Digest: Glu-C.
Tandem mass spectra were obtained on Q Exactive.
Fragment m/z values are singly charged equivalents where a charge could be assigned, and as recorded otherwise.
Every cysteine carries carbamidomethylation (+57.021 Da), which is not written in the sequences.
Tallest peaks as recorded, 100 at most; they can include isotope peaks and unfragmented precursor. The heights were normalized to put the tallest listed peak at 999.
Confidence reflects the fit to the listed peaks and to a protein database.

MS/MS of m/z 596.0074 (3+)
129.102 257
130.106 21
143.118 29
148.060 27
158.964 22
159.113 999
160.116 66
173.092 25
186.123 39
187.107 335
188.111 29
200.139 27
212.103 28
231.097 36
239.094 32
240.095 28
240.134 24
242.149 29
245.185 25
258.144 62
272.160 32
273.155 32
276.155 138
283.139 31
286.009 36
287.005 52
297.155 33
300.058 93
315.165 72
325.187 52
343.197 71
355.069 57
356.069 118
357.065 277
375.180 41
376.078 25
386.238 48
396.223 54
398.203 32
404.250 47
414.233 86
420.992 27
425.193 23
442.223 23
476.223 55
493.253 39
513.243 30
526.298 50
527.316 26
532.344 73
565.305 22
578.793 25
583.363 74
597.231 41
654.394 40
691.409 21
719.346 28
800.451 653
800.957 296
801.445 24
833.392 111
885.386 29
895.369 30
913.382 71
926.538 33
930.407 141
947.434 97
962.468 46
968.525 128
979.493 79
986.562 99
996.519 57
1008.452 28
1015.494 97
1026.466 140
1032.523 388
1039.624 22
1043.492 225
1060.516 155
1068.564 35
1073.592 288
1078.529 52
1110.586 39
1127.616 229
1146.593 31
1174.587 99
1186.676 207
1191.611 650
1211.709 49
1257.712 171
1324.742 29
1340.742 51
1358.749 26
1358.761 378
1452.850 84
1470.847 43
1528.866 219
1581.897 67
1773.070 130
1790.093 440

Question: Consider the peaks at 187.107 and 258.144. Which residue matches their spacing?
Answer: Here the gap is 71.037, a match for alanine (A) with its residue mass of 71.037.

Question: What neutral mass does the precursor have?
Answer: That works out to 1785.000 Da: (m/z − 1.00728) × 3.

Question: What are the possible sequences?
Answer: SVAGITAISGKPGDKKKE
Probability: 99%

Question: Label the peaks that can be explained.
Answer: 148.060 -> y1 | 159.113 -> a2 | 160.116 -> a2 isotope | 173.092 -> internal-TA | 186.123 -> internal-GK | 187.107 -> b2 | 188.111 -> b2 isotope | 240.134 -> b3-H2O | 242.149 -> internal-AGI | 258.144 -> b3 | 272.160 -> internal-GIT | 273.155 -> internal-SGK | 276.155 -> y2 | 297.155 -> b4-H2O | 315.165 -> b4 | 343.197 -> internal-AGIT | 386.238 -> y3-H2O | 398.203 -> internal-KPGD | 404.250 -> y3 | 526.298 -> internal-PGDKK | 532.344 -> y4 | 654.394 -> internal-PGDKKK | 800.451 -> b9 | 986.562 -> y9 | 1073.592 -> y10 | 1186.676 -> y11 | 1257.712 -> y12 | 1340.742 -> y13-H2O | 1358.761 -> y13 | 1528.866 -> y15 | 1581.897 -> y16-H2O